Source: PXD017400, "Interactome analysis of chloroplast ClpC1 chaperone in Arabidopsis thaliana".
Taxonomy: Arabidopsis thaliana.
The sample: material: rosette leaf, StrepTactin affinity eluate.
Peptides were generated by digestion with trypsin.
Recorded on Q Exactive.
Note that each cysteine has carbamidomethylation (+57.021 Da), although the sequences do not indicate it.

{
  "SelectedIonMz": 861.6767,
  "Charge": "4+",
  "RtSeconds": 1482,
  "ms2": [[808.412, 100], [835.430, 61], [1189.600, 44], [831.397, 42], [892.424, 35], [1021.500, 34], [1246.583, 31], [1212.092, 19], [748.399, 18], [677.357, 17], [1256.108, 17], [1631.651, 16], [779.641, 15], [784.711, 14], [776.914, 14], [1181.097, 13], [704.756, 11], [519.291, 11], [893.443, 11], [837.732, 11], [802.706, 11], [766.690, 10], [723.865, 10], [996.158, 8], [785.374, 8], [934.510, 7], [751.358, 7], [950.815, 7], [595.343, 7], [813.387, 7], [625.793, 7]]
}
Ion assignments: 519.291 y5; 677.357 y7; 748.399 y8; 835.430 y9; 934.510 y10; 1189.600 y24^2; 784.711 b22^3; 1212.092 b23^2; 1181.097 y24-NH3^2; 1246.583 b24-H2O^2
First choice: SGSEVHGFQHPLFSRPSQTGNTASVSASAGSISR (0.60); or something else (0.40)
Measured neutral mass: 3442.678 Da